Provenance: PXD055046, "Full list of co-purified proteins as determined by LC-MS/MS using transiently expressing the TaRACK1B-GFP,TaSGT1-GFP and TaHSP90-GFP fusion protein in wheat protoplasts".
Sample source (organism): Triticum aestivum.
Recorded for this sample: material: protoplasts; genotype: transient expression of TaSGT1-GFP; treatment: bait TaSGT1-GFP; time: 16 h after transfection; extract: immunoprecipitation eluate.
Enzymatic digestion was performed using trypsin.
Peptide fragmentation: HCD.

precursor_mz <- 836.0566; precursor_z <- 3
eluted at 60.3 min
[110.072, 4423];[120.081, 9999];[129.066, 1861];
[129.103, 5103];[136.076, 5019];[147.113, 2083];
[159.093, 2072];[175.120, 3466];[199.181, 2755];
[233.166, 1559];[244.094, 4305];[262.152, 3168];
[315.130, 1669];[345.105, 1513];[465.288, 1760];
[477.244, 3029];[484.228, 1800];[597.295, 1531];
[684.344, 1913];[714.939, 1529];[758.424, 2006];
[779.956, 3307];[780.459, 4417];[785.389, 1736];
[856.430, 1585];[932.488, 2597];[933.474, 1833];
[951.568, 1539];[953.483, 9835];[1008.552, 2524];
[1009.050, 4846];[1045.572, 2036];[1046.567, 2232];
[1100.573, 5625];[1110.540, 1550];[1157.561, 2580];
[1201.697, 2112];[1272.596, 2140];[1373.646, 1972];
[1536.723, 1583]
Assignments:
y1: 175.120
y4: 484.228
y6: 684.344
y7: 785.389
y8: 856.430
y9: 953.483
y9^2: 477.244
y11: 1157.561
y12: 1272.596
y13: 1373.646
y14: 1536.723
b2: 129.066
b3: 244.094
b4: 315.130
immonium H: 110.072
immonium F: 120.081
immonium Y: 136.076
immonium W: 159.093
Candidate sequences:
* GADALENWLYTN[Deamidated]GFPATSIHGDR (high)
PTMs: deamidation on N12; Calculated monoisotopic mass: 2505.1561 Da; Precursor error: -3.2 ppm; Explained intensity: 51%; Cleavages seen: 13 of 22; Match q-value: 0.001